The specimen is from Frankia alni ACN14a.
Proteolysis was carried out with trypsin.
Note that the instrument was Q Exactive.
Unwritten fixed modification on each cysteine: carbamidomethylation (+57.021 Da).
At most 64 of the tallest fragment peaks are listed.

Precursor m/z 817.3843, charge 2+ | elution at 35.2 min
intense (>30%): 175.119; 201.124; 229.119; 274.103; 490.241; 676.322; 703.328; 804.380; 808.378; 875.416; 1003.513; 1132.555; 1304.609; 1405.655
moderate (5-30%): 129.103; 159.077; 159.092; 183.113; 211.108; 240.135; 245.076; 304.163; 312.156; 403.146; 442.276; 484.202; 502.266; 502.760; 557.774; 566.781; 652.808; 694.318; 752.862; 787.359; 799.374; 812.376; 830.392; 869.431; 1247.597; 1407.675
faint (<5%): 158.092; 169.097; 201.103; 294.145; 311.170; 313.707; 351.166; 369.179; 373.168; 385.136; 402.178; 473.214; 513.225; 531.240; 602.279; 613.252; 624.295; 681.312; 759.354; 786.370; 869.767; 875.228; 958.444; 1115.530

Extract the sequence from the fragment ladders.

A neutral mass of 1632.754 Da follows from the precursor at m/z 817.3843 with charge 2+.

Reading the y ions from the C-terminus, with water plus a proton (19.018) as the start:
y1 175.119: +156.101 = R
y2 304.163: +129.044 = E
y3 490.241: +186.078 = W
y4 676.322: +186.081 = W
y5 804.380: +128.058 = Q
y6 875.416: +71.036 = A
y7 1003.513: +128.097 = K
y8 1132.555: +129.042 = E
y9 1247.597: +115.042 = D
y10 1304.609: +57.012 = G
y11 1405.655: +101.046 = T
Intact peptide (MH+) less the final y ion: 228.11 = a gap that fits D + L/I, or E + V, or M + P (order open)

From the N-terminus, the b series, with one proton (1.007) as its origin:
b2 229.119: +228.112 = a gap that fits D + L/I, or E + V, or M + P (order open)
b? 759.354: +530.235 = a gap, not read here
b? 830.392: +71.038 = A
b? 958.444: +128.052 = Q

The steps fix [228.112 Da]TGDEKAQWWER, where a mass stands for residues that they leave open.

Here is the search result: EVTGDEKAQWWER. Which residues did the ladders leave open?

EV accounts for the 228.112 gap (calc. 228.111).
The whole peptide comes to 1632.753 Da, against 1632.754 measured.

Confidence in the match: 0.99
Identified fragments:
y1-NH3+	158.092
internal TG	159.077
imm. W	159.092
y1+	175.119
a2+	201.124
b2-H2O+	211.108
b2+	229.119
internal DE	245.076
internal TGD	274.103
y2+	304.163
b3-H2O+	312.156
b4-H2O+	369.179
internal WW	373.168
internal TGDE	403.146
y3-NH3+	473.214
b5-H2O+	484.202
y3+	490.241
y7++	502.266
y8-H2O++	557.774
y8++	566.781
b6-H2O+	613.252
y9++	624.295
y10++	652.808
y4+	676.322
y11-H2O++	694.318
y11++	703.328
y12++	752.862
b7+	759.354
y5-H2O+	786.370
y5-NH3+	787.359
y5+	804.380
precursor-H2O++	808.378
b8-H2O+	812.376
b8+	830.392
y6+	875.416
b9+	958.444
y7+	1003.513
y8-NH3+	1115.530
y8+	1132.555
y9+	1247.597
y10+	1304.609
y11+	1405.655